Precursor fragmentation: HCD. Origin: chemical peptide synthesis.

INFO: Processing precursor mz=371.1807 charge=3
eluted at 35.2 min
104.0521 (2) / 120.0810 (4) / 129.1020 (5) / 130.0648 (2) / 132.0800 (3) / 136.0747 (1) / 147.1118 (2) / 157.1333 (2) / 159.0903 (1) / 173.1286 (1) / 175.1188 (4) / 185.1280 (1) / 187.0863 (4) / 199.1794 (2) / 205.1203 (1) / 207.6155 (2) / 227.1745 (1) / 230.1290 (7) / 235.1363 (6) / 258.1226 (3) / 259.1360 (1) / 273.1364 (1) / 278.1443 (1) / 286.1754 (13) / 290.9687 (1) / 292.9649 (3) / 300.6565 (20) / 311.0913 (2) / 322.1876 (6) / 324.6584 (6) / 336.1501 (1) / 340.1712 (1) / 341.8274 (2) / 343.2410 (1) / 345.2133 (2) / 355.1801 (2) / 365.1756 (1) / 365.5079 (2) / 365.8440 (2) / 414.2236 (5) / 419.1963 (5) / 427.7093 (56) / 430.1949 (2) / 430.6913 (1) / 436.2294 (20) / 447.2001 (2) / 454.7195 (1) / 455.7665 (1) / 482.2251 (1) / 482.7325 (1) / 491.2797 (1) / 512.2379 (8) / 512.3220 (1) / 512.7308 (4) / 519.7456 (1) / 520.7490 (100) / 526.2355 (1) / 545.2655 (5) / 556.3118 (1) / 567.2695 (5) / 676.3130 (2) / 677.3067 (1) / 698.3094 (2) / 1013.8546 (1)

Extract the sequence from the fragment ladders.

Converting the precursor at m/z 371.1807 (3+) to neutral mass gives 1110.520 Da.

y ladder, read from the C-terminal end, beginning with water plus a proton (19.018):
y1 175.1188: +156.1010 = R
y2 322.1876: +147.0688 = F
y3 436.2294: +114.0418 = N
y4 567.2695: +131.0401 = M
y5 698.3094: +131.0399 = M
Subtract the last y ion from the whole peptide (MH+): 413.22 = unidentified residues

Here is the b series, read from the N-terminus and starting from a proton (1.007):
b2 258.1226: +257.1153 = possibly A + W, or E + Q (order not shown)
b3 414.2236: +156.1010 = R
b4 545.2655: +131.0419 = M

These singly charged ions give only part of the sequence: <gap 257.1153>RMMNFR.

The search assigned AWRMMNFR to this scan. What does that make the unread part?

AW weighs 257.116, for the gap of 257.1153.
Total: 1110.522 Da calculated, 1110.520 Da from the precursor.

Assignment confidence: near certain
What each peak is: 175.12 y1, 322.19 y2, 436.23 y3, 567.27 y4, 698.31 y5, 427.71 y6 2+, 520.75 y7 2+, 258.12 b2, 414.22 b3, 207.62 b3 2+, 545.27 b4, 273.14 b4 2+, 512.24 y7-NH3 2+, 230.13 a2, 365.18 precursor-H2O 3+, 365.51 precursor-NH3 3+, 104.05 immonium M, 120.08 immonium F, 159.09 immonium W, 365.84 precursor-NH3 3+ iso1